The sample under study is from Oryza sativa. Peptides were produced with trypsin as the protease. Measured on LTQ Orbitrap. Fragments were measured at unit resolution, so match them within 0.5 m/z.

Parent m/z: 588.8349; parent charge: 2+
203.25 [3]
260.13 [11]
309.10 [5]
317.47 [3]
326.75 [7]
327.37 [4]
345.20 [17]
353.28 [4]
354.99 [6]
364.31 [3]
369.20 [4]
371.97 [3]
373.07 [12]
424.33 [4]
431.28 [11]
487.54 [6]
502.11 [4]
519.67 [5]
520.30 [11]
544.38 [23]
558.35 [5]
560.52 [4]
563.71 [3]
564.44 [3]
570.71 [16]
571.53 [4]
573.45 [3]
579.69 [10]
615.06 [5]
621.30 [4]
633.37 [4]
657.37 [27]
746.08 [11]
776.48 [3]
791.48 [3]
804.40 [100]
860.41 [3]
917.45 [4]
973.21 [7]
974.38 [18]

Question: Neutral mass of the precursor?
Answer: From (m/z − 1.00728) × 2 we get 1175.655 Da.

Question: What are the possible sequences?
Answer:
* SDGIFIINLGK (almost certain)

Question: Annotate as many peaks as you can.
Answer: 260.13 = b3, 345.20 = a4, 354.99 = b4-18, 373.07 = b4, 431.28 = y4, 502.11 = b5-18, 520.30 = b5, 544.38 = y5, 579.69 = precursor-18(2+), 633.37 = b6, 657.37 = y6, 746.08 = b7, 804.40 = y7, 860.41 = b8, 917.45 = y8, 974.38 = y9